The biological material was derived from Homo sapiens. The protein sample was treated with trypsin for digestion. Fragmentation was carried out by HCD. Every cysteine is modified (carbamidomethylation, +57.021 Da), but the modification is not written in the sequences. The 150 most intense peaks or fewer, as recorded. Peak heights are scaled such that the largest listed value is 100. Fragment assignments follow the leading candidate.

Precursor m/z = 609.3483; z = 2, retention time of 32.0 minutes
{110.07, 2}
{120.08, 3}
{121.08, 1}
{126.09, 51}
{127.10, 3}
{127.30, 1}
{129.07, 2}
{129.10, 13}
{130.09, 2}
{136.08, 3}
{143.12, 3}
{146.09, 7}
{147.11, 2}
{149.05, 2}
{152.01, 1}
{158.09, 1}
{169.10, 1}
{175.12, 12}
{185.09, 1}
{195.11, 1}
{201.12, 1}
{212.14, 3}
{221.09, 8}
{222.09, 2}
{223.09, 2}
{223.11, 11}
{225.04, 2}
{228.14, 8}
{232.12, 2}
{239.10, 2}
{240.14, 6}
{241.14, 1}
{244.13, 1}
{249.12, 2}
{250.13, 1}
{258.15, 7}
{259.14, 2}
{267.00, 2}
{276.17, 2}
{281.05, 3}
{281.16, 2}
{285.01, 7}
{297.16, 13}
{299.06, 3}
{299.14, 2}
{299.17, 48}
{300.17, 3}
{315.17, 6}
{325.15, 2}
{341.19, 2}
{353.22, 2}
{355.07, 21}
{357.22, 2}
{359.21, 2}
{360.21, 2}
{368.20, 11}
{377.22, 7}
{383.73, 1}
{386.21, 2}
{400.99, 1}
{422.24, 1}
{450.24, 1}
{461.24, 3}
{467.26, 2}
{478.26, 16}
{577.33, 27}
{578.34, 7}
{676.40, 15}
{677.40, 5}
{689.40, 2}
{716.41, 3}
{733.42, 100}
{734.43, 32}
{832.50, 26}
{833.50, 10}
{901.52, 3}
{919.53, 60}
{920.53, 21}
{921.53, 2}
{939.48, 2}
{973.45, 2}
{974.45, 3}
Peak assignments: y1 = 175.12, y2 = 276.17, y3 = 377.22, y4 = 478.26, y5 = 577.33, y6 = 676.40, y7 = 733.42, y8 = 832.50, y9 = 919.53, b3 = 299.17, b4 = 386.21, y1-NH3 = 158.09, y2-NH3 = 259.14, y3-H2O = 359.21, y4-NH3 = 461.24, y9-H2O = 901.52, b3-H2O = 281.16, b4-H2O = 368.20, b5-H2O = 467.26, VT internal = 201.12, SVG internal = 244.13, GVVT internal = 357.22, b3 isotope = 300.17, y5 isotope = 578.34, y6 isotope = 677.40, y7 isotope = 734.43, y8 isotope = 833.50, y9 isotope = 920.53, y9 2nd isotope = 921.53
Candidates:
  [Acetyl]-AGKSVGVVTTTR - 0.98
Mods: acetylation on the N-terminus; Molecular formula: C51H92N16O18; Calculated mass: 1216.6776 Da; Mass error: +3.7 ppm; Matched intensity: 64%; Bonds covered: 9 of 11; Order taken from the database: A1-K3